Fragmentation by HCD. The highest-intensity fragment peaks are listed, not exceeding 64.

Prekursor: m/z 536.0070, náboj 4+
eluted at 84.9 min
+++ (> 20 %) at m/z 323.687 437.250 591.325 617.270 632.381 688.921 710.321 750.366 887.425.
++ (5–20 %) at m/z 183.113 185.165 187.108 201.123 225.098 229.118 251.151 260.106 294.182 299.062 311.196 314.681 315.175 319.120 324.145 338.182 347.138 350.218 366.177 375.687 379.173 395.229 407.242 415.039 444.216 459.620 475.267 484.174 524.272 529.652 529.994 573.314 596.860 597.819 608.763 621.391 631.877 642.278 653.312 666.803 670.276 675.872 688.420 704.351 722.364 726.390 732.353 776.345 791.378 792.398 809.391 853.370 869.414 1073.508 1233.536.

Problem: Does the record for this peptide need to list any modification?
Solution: Modified: yes (carbamidomethylation on C10).

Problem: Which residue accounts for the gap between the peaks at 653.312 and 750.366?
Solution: Observed 97.054, residue mass 97.053, matched to proline (P).

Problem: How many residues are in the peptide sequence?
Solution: It contains 18 residues.

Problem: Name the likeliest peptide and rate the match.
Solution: VLHSPGMSVC[Carbamidomethyl]WHPEETFK [confident]

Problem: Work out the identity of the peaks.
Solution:
750.366 y6
617.270 y9²⁺
591.325 b6
710.321 y11²⁺
887.425 y7
437.250 b4
666.803 y10²⁺
350.218 b3
484.174 C[Carbamidomethyl]WH internal
225.098 HS internal
722.364 b7
1073.508 y8
251.151 LH internal
444.216 y7²⁺
869.414 y7-H2O
347.138 SVC[Carbamidomethyl] internal
379.173 HSPG internal
573.314 b6-H2O
185.165 a2
1233.536 y9
324.145 WH internal
608.763 y9-NH3²⁺
294.182 y2
809.391 b8
395.229 y3
524.272 y4
338.182 LHS internal
653.312 y5
260.106 VC[Carbamidomethyl] internal
187.108 SV internal
375.687 y6²⁺
704.351 b7-H2O
732.353 y6-H2O

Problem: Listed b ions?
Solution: b3, b4, b6, b7 and b8.

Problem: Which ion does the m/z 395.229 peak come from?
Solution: m/z 395.229 is identified as y3, representing the last 3 residues (TFK), charge 1+.